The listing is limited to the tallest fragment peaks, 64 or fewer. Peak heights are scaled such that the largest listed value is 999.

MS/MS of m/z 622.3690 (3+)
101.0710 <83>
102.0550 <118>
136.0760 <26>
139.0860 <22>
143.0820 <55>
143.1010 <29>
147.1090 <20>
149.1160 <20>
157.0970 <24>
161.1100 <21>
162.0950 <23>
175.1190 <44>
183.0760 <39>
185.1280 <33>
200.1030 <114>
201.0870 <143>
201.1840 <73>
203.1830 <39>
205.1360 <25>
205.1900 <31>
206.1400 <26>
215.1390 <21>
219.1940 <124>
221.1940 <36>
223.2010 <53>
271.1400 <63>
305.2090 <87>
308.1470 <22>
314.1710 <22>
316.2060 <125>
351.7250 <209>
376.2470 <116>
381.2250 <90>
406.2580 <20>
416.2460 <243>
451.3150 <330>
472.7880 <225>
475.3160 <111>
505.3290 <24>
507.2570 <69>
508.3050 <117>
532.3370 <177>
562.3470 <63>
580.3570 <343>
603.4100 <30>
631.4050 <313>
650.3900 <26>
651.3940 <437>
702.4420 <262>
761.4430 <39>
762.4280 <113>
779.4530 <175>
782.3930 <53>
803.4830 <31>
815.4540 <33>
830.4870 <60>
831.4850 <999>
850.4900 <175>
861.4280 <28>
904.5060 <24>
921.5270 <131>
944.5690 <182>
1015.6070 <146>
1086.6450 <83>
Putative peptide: [iTRAQ8plex]-AVGVAEIAAQAEK[iTRAQ8plex]
Probability: 0.99
Mods: an iTRAQ 8-plex tag on the N-terminus and an iTRAQ 8-plex tag on K13
Molecular formula: C68[13C]14H141N21[15N]2O25
Precursor mass error: -1.5 ppm
Intensity explained: 73%
Cleavages seen: 12 of 12
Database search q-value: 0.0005
Taxon: Phaeodactylum tricornutum
Interpreted peaks:
101.0710  imm(Q)
102.0550  imm(E)
143.0820  int. AA
157.0970  int. VG
183.0760  int. AE-H2O
185.1280  int. IA
200.1030  int. AQ
201.0870  int. AE
271.1400  int. AAQ
305.2090  tag ion
314.1710  int. AEI
376.2470  b1
381.2250  y4-H2O^2
451.3150  y1
475.3160  b2
532.3370  b3
562.3470  y2-H2O
580.3570  y2
603.4100  a4
631.4050  b4
651.3940  y3
702.4420  b5
761.4430  y4-H2O
762.4280  y4-NH3
779.4530  y4
831.4850  b6
850.4900  y5
904.5060  y6-NH3
921.5270  y6
944.5690  b7
1015.6070  b8
1086.6450  b9

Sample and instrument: Species: Phaeodactylum tricornutum. Trypsin digestion, iTRAQ 8-plex labelling, fractionation, IMAC phosphopeptide enrichment for phospho runs, LC-MS/MS on LTQ Orbitrap Velos or Velos Pro. Experimental condition: material: cells. The proteins were cleaved with trypsin. Source instrument: LTQ Orbitrap Velos.